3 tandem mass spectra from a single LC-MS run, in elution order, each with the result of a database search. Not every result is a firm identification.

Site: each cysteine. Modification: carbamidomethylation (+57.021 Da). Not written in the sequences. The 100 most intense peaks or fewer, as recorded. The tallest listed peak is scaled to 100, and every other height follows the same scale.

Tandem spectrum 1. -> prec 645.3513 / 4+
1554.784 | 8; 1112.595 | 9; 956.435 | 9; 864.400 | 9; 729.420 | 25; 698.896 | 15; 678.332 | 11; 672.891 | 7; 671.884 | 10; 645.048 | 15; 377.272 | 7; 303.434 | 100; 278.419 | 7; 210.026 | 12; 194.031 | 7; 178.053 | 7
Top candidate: VKETGYYDLLGVKPNATPDELKK
How sure: weak, 60%
Could also be: none of these (weak, 40%)
Annotation: y6 (729.42), y10 (1112.60), y13²⁺ (698.90), b8 (956.44)

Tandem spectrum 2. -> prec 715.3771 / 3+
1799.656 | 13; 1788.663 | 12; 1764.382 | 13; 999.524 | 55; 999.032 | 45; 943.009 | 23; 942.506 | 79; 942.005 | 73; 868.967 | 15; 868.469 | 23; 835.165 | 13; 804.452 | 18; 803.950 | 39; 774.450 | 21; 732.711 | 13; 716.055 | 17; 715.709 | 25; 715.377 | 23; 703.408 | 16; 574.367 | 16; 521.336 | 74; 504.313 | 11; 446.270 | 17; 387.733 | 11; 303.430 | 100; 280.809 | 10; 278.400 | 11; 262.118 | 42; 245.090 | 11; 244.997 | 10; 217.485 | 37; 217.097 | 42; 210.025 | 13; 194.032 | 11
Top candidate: FNFETGRIELYAEKVATR
How sure: strong, 90%
Modified residues: none
Monoisotopic mass: 2143.1062 Da
Error: +1.5 ppm
Annotation: y4 (446.27), y5 (574.37), y6 (703.41), y7 (774.45), y7²⁺ (387.73), y14²⁺ (803.95), y15²⁺ (868.47), y16²⁺ (942.01), y17²⁺ (999.03), b2 (262.12), b2-NH3 (245.09), p³⁺ (715.38), p³⁺+i (715.71), y14²⁺+i (804.45), y15²⁺+i (868.97), y16²⁺+i (942.51), y16²⁺+2i (943.01)

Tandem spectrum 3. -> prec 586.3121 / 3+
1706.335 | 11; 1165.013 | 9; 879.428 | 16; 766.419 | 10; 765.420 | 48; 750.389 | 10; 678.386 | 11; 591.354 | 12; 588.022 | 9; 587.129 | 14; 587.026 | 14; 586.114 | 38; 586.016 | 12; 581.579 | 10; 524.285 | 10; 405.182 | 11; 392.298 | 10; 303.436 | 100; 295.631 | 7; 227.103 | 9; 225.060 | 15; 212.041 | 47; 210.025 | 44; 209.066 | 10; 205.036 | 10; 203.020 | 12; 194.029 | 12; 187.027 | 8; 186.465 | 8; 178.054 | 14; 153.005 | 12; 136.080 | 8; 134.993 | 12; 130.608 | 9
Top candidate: KTFFPEEISSMVLTK
How sure: strong, 90%
Modified residues: none
Monoisotopic mass: 1755.9117 Da
Error: +1.6 ppm
Source protein: Heat shock 70 kDa protein cognate 4 (Dvir\GJ23202, B4LZZ9)
Annotation: y5 (591.35), y6 (678.39), y7 (765.42), b4 (524.29), b6 (750.39), b7 (879.43), internal SSMV (405.18), y7+i (766.42)

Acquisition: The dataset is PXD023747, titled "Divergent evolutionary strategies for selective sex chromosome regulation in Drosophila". The sample comes from Drosophila virilis. Sample conditions: treatment: FLAG pull-down of MSL2vir-FLAG; extract: anti-FLAG affinity purification, on-bead tryptic digest. Digestion of the proteins employed trypsin. Which instrument and fragmentation? Q Exactive HF and HCD.